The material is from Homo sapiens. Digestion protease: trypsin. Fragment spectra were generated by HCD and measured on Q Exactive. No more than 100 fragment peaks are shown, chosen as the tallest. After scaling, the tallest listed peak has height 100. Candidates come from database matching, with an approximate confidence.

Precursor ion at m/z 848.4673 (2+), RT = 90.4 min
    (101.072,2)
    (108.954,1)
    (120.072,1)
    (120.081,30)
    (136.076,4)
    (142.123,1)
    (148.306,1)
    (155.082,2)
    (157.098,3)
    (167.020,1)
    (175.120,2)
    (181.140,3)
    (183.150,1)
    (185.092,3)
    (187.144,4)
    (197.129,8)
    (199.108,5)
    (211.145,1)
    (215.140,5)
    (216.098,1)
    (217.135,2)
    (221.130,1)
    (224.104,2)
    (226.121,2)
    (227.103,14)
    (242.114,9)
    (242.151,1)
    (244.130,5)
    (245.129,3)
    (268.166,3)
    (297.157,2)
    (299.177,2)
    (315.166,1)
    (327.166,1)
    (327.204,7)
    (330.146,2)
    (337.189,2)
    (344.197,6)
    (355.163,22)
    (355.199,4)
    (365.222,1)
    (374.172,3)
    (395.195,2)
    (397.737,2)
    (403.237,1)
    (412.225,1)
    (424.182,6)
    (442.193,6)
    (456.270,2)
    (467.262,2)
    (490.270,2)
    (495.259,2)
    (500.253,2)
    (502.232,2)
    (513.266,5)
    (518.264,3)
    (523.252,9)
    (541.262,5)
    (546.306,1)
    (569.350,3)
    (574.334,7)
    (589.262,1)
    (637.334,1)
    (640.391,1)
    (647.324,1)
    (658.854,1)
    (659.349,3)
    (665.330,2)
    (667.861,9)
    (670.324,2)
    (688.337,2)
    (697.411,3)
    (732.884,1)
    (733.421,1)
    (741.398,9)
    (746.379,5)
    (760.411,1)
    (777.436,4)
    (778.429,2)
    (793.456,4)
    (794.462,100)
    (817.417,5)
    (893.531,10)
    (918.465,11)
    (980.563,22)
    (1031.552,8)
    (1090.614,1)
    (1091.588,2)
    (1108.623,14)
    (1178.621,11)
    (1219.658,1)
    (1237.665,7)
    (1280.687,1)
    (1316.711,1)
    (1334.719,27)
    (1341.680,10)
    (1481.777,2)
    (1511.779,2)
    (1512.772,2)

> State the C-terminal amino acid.
The residue is arginine (R).

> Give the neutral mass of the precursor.
Computed: 1694.920 Da. Method: (m/z − 1.00728) × 2.

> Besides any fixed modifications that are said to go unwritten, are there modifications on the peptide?
Yes. Reportable: a heavy SILAC label on R15.

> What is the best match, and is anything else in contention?
1. LTFPEQSVPGALQFR[+6.0201] 0.90

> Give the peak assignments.
181.140  y1+
456.270  y3+
569.350  y4+
640.391  y5+
697.411  y6+
794.462  y7+
397.737  y7++
893.531  y8+
980.563  y9+
1108.623  y10+
1237.665  y11+
1334.719  y12+
667.861  y12++
1481.777  y13+
741.398  y13++
215.140  b2+
777.436  y7-NH3+
1090.614  y10-H2O+
1091.588  y10-NH3+
546.306  y10-NH3++
1219.658  y11-H2O+
1316.711  y12-H2O+
658.854  y12-H2O++
659.349  y12-NH3++
732.884  y13-NH3++
197.129  b2-H2O+
344.197  b3-H2O+
187.144  a2+
155.082  int PG
199.108  int PE-CO
216.098  int QS
217.135  int FP-CO
226.121  int PGA
227.103  int PE
242.151  int LQ
245.129  int FP
297.157  int QSV-H2O
315.166  int QSV
355.163  int PEQ
374.172  int FPE
442.193  int PEQS
467.262  int PGALQ
502.232  int FPEQ
541.262  int PEQSV
101.072  imm Q
120.081  imm F

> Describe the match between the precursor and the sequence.
+6.7 ppm, based on a calculated m/z of 848.4616.

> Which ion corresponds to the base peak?
The signal at m/z 794.462 corresponds to y7+, namely the last 7 residues (PGALQFR), charge 1+.